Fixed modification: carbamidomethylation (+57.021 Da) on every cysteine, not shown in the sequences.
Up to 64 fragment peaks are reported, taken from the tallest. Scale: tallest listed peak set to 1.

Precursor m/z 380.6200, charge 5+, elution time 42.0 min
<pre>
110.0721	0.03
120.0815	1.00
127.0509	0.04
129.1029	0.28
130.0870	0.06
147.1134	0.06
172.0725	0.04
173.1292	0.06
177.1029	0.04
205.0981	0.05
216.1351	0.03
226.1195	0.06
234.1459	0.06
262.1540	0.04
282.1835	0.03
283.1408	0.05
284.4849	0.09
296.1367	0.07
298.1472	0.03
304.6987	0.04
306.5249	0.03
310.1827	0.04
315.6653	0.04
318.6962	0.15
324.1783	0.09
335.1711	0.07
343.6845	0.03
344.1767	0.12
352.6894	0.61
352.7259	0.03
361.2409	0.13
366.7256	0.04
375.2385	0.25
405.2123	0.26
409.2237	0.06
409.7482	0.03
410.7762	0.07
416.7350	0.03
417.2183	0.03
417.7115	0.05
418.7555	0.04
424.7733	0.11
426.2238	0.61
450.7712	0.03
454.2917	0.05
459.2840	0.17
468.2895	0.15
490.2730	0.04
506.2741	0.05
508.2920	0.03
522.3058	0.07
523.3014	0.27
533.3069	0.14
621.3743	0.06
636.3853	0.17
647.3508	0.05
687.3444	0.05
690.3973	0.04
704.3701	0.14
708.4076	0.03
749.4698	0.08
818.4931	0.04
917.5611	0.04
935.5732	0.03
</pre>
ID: KVTGHILVSLFGNKGNSK 0.90
Modifications: none; Chemical formula: C85H143N25O24; Calculated mass: 1898.0738 Da; Error: -5.3 ppm; Share of listed intensity explained: 83%; Bonds covered: 12 of 17; Protein match: Pancreatic triacylglycerol lipase (PNLIP, P16233); Residues: 367-384; Protein's organism: Homo sapiens
Peak identities: 110.07 is immonium H; 120.08 is immonium F; 129.10 is y1-H2O; 130.09 is y1-NH3; 147.11 is y1; 172.07 is int. GN; 177.10 is int. FG-CO; 205.10 is int. FG; 216.14 is y2-H2O; 234.15 is y2; 262.15 is b5++; 284.48 is y8+++; 296.14 is int. TGH; 310.18 is b6-NH3++; 315.67 is y6-NH3++; 318.70 is b6++; 324.18 is y6++; 343.68 is y7-H2O++; 344.18 is y7-NH3++; 352.69 is y7++; 366.73 is b7-NH3++; 375.24 is b7++; 405.21 is y4; 409.22 is int. TGHI; 417.22 is y8-H2O++; 417.71 is y8-NH3++; 424.77 is b8++; 426.22 is y8++; 459.28 is b9-H2O++; 468.29 is b9++; 506.27 is b5-NH3; 523.30 is b5; 533.31 is y5; 636.39 is b6; 647.35 is y6; 687.34 is y7-NH3; 704.37 is y7; 749.47 is b7; 917.56 is b9-H2O; 935.57 is b9

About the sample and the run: Organism: Homo sapiens. Digestion of the proteins employed trypsin. The fragments were produced by HCD.